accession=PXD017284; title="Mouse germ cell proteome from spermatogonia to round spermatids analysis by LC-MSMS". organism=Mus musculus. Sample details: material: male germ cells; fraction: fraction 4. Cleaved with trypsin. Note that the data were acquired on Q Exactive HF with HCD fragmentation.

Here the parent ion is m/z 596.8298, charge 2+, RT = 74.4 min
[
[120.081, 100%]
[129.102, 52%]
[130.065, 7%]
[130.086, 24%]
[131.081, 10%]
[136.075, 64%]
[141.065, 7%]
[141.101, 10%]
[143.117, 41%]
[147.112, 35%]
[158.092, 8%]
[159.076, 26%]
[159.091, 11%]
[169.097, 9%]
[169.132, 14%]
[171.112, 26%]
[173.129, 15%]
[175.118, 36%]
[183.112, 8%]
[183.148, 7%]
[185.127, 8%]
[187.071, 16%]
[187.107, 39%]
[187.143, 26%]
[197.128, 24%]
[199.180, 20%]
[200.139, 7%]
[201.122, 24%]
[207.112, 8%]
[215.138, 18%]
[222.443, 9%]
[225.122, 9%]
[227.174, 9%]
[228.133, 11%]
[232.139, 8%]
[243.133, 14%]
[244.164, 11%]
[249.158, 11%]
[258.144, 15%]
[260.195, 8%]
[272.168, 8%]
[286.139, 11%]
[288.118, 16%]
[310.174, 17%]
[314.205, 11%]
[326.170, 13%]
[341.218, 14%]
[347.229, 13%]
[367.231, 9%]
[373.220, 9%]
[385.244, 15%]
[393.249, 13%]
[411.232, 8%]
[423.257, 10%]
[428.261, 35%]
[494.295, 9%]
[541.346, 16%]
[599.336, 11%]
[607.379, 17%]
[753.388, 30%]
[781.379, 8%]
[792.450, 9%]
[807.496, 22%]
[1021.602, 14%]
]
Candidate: TGELNAFLSLK
Certainty: 99%
Alternatives: nothing close
Calculated monoisotopic mass: 1191.6499 Da
Error: -4.1 ppm
Bonds covered: 6 of 10
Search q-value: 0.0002
Protein match: SANT and BTB domain regulator of class switch recombination (Sanbr, Q68FF0)
Species: Mus musculus
Measured neutral mass: 1191.645 Da
Annotated peaks:
[
[120.081, 100%] imm(F)
[129.102, 52%] y1-H2O+
[130.065, 7%] n/a
[130.086, 24%] y1-NH3+
[131.081, 10%] a2+
[136.075, 64%] n/a
[141.065, 7%] b2-H2O+
[141.101, 10%] n/a
[143.117, 41%] n/a
[147.112, 35%] y1+
[158.092, 8%] n/a
[159.076, 26%] b2+
[159.091, 11%] n/a
[169.097, 9%] n/a
[169.132, 14%] n/a
[171.112, 26%] n/a
[173.129, 15%] n/a
[175.118, 36%] n/a
[183.112, 8%] n/a
[183.148, 7%] n/a
[185.127, 8%] n/a
[187.071, 16%] n/a
[187.107, 39%] n/a
[187.143, 26%] n/a
[197.128, 24%] n/a
[199.180, 20%] n/a
[200.139, 7%] n/a
[201.122, 24%] n/a
[207.112, 8%] n/a
[215.138, 18%] n/a
[222.443, 9%] n/a
[225.122, 9%] n/a
[227.174, 9%] n/a
[228.133, 11%] n/a
[232.139, 8%] n/a
[243.133, 14%] n/a
[244.164, 11%] n/a
[249.158, 11%] n/a
[258.144, 15%] n/a
[260.195, 8%] y2+
[272.168, 8%] n/a
[286.139, 11%] n/a
[288.118, 16%] b3+
[310.174, 17%] n/a
[314.205, 11%] LSL internal
[326.170, 13%] n/a
[341.218, 14%] n/a
[347.229, 13%] y3+
[367.231, 9%] n/a
[373.220, 9%] n/a
[385.244, 15%] n/a
[393.249, 13%] n/a
[411.232, 8%] n/a
[423.257, 10%] n/a
[428.261, 35%] n/a
[494.295, 9%] n/a
[541.346, 16%] n/a
[599.336, 11%] n/a
[607.379, 17%] y5+
[753.388, 30%] n/a
[781.379, 8%] n/a
[792.450, 9%] n/a
[807.496, 22%] n/a
[1021.602, 14%] n/a
]